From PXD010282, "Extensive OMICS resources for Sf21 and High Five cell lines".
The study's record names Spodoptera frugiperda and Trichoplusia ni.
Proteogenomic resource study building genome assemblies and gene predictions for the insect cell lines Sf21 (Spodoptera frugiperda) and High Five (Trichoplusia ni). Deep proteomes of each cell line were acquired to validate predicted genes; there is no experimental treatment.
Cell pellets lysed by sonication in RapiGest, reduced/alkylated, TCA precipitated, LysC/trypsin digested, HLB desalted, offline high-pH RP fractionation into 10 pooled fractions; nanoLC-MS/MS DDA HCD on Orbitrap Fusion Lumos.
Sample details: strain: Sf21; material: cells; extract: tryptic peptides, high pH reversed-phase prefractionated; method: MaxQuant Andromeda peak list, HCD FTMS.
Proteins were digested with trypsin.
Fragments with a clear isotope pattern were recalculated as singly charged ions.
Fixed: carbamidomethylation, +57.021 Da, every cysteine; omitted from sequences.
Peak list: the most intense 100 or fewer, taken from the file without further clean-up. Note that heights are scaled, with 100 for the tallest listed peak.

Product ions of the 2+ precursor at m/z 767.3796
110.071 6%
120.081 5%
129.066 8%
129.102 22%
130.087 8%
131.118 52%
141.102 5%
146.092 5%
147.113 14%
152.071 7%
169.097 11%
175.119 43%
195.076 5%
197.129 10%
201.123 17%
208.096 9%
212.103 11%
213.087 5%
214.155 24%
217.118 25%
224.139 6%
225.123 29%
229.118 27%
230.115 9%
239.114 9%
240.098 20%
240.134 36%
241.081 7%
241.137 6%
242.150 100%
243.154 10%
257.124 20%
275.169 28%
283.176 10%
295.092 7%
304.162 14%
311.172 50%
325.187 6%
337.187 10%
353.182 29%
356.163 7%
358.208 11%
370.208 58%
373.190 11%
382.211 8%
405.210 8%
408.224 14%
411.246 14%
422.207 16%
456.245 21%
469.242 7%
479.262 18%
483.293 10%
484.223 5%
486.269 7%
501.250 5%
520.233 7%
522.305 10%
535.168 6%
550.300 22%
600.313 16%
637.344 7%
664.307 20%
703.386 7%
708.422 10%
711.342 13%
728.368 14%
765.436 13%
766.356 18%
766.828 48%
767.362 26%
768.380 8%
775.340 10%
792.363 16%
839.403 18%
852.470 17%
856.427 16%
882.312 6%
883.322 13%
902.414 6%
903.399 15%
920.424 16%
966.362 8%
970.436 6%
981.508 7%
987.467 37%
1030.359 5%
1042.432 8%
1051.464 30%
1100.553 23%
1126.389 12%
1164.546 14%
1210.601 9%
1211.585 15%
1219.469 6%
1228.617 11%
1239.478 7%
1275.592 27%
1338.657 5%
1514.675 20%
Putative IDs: {"LQQLMQQNQM(+15.99)GAK": "99%"}
Molecular formula: C62H108N20O21S2 | Error: +0.5 ppm | Explained intensity: 41% | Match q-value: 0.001 | Protein's organism: Spodoptera frugiperda
Peak assignments: 147.113 = y1 | 275.169 = y3 | 422.207 = y4 | 664.307 = y6 | 792.363 = y7 | 920.424 = y8 | 1051.464 = y9 | 1164.546 = y10 | 242.150 = b2 | 370.208 = b3 | 483.293 = b4 | 129.102 = y1-H2O | 130.087 = y1-NH3 | 201.123 = y2-NH3 | 358.208 = y4-CH4SO | 486.269 = y5-CH4SO | 600.313 = y6-CH4SO | 728.368 = y7-CH4SO | 775.340 = y7-NH3 | 856.427 = y8-CH4SO | 903.399 = y8-NH3 | 987.467 = y9-CH4SO | 1100.553 = y10-CH4SO | 1228.617 = y11-CH4SO | 224.139 = b2-H2O | 225.123 = b2-NH3 | 353.182 = b3-NH3 | 214.155 = a2 | 373.190 = internal QLM | 501.250 = internal QQLM | 243.154 = b2+i